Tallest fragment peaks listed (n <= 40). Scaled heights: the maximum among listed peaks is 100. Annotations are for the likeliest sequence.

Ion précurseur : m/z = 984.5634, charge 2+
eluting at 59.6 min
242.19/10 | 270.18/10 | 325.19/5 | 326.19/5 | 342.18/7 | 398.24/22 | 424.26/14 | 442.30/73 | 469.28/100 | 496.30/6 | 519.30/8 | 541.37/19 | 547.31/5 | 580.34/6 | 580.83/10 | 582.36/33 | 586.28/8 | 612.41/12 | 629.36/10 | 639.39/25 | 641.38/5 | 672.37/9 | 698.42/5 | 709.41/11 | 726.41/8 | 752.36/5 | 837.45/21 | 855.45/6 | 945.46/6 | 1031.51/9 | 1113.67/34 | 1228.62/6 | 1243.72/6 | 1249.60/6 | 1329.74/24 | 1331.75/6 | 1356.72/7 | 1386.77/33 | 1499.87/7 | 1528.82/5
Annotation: {"a2": 242.19, "b2": 270.18, "b3": 398.24, "y4": 442.30, "b4": 469.28, "y5": 541.37, "b5": 582.36, "y6": 612.41, "b6": 639.39, "a7": 698.42, "b7": 726.41, "b8-H2O": 837.45, "b8": 855.45, "y10": 1113.67, "y12": 1329.74, "b12": 1356.72, "y13": 1386.77, "y14": 1499.87}
First choice: (cam)-VLQALGSEPIQYAVPVVK, 75%

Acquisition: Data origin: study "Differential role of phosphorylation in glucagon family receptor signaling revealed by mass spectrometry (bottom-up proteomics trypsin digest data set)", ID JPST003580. Species sampled: Homo sapiens. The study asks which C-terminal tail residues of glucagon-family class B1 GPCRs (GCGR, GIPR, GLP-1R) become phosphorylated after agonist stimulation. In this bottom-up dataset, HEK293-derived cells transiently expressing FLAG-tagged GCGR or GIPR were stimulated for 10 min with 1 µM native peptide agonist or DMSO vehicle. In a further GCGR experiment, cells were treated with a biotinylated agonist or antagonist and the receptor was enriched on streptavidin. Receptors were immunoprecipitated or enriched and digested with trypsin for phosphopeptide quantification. Conditions of this sample: strain: FreeStyle 293-F; material: cells; treatment: vehicle (DMSO); time: 10 min. Enzyme used for proteolysis: trypsin.